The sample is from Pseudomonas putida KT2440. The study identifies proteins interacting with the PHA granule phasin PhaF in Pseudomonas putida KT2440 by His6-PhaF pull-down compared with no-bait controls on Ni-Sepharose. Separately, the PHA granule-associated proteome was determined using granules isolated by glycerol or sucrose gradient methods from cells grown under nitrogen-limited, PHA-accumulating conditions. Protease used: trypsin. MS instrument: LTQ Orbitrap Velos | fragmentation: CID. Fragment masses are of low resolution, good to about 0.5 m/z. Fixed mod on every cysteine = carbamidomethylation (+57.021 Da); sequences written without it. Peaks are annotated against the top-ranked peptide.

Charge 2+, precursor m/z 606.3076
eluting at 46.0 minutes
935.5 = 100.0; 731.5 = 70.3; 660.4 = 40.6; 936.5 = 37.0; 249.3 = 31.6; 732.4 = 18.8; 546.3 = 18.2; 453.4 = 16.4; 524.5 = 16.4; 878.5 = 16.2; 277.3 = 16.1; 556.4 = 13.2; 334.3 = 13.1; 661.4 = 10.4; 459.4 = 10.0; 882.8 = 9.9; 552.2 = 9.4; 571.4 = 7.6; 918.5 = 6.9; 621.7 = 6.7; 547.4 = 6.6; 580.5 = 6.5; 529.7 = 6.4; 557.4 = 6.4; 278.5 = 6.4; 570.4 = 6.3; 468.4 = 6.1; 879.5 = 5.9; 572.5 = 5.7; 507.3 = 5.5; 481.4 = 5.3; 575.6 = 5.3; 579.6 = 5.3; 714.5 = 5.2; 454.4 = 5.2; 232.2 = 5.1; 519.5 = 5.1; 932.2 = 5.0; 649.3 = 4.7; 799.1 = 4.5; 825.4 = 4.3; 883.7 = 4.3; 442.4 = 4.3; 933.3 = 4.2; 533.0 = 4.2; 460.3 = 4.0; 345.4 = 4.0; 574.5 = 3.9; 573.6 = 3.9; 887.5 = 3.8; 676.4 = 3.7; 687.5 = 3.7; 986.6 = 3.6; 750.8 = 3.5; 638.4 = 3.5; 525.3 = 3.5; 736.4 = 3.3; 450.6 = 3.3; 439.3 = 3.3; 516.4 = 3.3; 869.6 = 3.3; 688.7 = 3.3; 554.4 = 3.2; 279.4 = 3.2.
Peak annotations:
mz,ion
935.5,y9
731.5,y7
660.4,y6
936.5,y9 isotope
249.3,a2
732.4,y7 isotope
546.3,y5
453.4,a4
878.5,y8
277.3,b2
334.3,b3
661.4,y6 isotope
459.4,y4
918.5,y9-17
547.4,y5 isotope
879.5,y8 isotope
481.4,b4
714.5,y7-17
232.2,y2
649.3,b6-17
442.4,y4-17
460.3,y4 isotope
345.4,y3
638.4,a6
736.4,b7-17
Assignment: YLGFANSNLGR (confidence 99%)
Mods: none | Precursor mass error: -7.3 ppm | Matched intensity: 68% | Bonds covered: 8 of 10 | Taxon: Pseudomonas putida | Neutral mass: 1210.601 Da